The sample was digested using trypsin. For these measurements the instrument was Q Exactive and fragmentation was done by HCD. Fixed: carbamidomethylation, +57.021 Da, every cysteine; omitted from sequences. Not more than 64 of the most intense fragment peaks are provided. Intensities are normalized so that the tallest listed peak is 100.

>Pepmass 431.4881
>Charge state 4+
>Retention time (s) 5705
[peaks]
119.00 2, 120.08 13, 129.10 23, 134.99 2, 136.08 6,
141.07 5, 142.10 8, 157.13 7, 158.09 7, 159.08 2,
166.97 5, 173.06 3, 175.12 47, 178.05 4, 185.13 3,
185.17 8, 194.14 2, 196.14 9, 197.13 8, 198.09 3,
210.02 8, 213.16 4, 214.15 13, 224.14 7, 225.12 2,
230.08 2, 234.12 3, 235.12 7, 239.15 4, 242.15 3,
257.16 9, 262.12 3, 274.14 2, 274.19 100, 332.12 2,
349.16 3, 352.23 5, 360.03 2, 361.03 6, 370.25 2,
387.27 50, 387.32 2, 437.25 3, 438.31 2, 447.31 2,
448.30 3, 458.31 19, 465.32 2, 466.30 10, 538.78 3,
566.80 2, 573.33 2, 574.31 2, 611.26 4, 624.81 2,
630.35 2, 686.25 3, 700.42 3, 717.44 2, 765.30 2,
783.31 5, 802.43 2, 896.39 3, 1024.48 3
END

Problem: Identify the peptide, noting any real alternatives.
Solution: QLKLPHNFDGDALVR (prob. 0.99)

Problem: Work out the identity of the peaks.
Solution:
- 120.08: F immonium
- 157.13: internal-AL-CO
- 158.09: y1-NH3
- 173.06: internal-DG
- 175.12: y1
- 185.13: internal-AL
- 185.17: internal-LV-CO
- 194.14: y3^2
- 213.16: internal-LV
- 214.15: a2
- 224.14: b2-H2O
- 225.12: b2-NH3
- 234.12: internal-NF-CO
- 235.12: internal-PH
- 242.15: b2
- 257.16: y2-NH3
- 262.12: internal-NF
- 274.19: y2
- 349.16: internal-PHN
- 352.23: b3-H2O
- 370.25: b3
- 387.27: y3
- 458.31: y4
- 465.32: b4-H2O
- 466.30: b4-NH3
- 538.78: b9-NH3^2
- 566.80: b10-H2O^2
- 573.33: y5
- 611.26: internal-PHNFD
- 624.81: b11-NH3^2
- 630.35: y6
- 700.42: b6-NH3
- 717.44: b6

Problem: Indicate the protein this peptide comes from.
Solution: DUF4460 domain-containing protein (LtaPh_2619800, A0A640KJ79, Leishmania tarentolae), residues 514 to 528.

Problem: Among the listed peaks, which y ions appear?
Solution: y1, y2, y3, y4, y5 and y6.